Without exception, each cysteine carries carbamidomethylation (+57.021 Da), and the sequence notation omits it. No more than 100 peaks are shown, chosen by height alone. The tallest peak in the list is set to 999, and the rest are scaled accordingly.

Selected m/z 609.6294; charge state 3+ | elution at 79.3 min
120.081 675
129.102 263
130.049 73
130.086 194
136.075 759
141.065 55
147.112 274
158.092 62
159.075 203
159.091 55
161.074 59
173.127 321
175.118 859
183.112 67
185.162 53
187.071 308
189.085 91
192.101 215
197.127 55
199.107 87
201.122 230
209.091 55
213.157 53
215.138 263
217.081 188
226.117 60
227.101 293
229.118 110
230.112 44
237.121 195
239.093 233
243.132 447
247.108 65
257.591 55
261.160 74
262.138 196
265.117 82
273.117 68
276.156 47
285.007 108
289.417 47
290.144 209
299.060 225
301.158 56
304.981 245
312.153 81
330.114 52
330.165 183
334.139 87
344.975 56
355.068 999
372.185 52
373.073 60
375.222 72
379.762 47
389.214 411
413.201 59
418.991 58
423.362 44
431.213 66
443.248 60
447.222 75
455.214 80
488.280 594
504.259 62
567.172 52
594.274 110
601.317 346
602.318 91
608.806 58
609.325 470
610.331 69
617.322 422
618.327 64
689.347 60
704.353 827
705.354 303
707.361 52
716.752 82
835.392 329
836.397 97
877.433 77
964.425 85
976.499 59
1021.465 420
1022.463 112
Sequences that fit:
1. YTSIELVGEMSEVVDR (prob. 99%)
PTMs: none | Theoretical neutral mass: 1825.8768 Da | Bonds covered: 11 of 15 | From protein: Transportin-3 (Tnpo3, Q6P2B1) | Location: 479-494 | Taxon: Mus musculus | Measured neutral mass: 1825.866 Da | Stretches of unproven order: Y1-T2, S3-E5, G8-E9
What each peak is: 136.075 is immonium Y; 158.092 is y1-17; 159.075 is int GE-28; 173.127 is int SI-28; 175.118 is y1; 183.112 is int SI-18; 187.071 is int GE; 189.085 is int TS; 201.122 is int SI; 213.157 is int LV; 215.138 is int IE-28; 217.081 is int SE; 229.118 is int EV; 237.121 is a2; 243.132 is int IE; 247.108 is b2-18; 265.117 is b2; 273.117 is y2-17; 290.144 is y2; 312.153 is int SIE-18; 330.165 is int SIE; 334.139 is b3-18; 372.185 is y3-17; 389.214 is y3; 431.213 is int TSIE; 443.248 is int SIEL; 447.222 is b4-18; 488.280 is y4; 594.274 is b5; 617.322 is y5; 618.327 is y5 iso1; 689.347 is b6-18; 704.353 is y6; 705.354 is y6 iso1; 707.361 is b6; 835.392 is y7; 836.397 is y7 iso1; 1021.465 is y9; 1022.463 is y9 iso1

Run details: Organism(s): Mus musculus. The sample: material: male germ cells; fraction: fraction 1. Digested with trypsin. Spectra were recorded on Q Exactive HF using HCD fragmentation.